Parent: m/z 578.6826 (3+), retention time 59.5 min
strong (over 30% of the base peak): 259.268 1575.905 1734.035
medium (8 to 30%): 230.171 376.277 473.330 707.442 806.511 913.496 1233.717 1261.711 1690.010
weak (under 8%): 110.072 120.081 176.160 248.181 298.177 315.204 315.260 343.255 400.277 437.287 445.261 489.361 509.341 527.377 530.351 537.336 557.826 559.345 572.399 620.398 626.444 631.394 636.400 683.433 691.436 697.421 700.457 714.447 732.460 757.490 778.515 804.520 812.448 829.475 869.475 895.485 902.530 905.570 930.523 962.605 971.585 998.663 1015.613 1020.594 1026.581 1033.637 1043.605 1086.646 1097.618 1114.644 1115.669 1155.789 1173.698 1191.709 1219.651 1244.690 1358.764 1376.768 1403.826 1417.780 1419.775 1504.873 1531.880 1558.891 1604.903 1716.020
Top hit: (tmt)-TNLRDTIAFPK(tmt)
Conf.: 0.99
Matched intensity: 55% | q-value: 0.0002 | Protein: Aspartate--tRNA(Asp/Asn) ligase (aspS, O32038) | Position in protein: 549-559 | Protein's organism: Bacillus subtilis | Observed mass: 1733.026 Da | Order taken from the database: L3-R4
Labelled peaks:
- y1, 376.277
- y2, 473.330
- y3, 620.398
- y4, 691.436
- y5, 804.520
- y6, 905.570
- y7, 1020.594
- y10, 1403.826
- b2, 445.261
- b4, 714.447
- b5, 829.475
- b6, 930.523
- b7, 1043.605
- b8, 1114.644
- b8(2+), 557.826
- b9, 1261.711
- b10, 1358.764
- b4-NH3, 697.421
- b5-NH3, 812.448
- b6-NH3, 913.496
- b7-NH3, 1026.581
- b8-NH3, 1097.618
- b9-NH3, 1244.690
- a3, 530.351
- a6, 902.530
- a7, 1015.613
- a8, 1086.646
- a9, 1233.717
- p, 1734.035
- imm(F), 120.081
- intact tag, 230.171
Likely co-fragmented peptide: (tmt)-GLHVAVVGATGAVGQQM(ox)LK(tmt), 4+, precursor 578.34. Ions: b2 400.277, y2 489.361, b3 537.336, b4 636.400, b5 707.442, b6 806.511, b8 962.605, b9 1033.637, b11 1191.709

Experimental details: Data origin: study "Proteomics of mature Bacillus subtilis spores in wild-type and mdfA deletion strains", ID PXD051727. This one is from Bacillus subtilis PY79. Recorded for this sample: strain: PY79; material: mature spores; extract: high pH reversed-phase peptide fraction; fraction: 7. The peptides result from digestion with trypsin. The spectra were recorded on Orbitrap Fusion.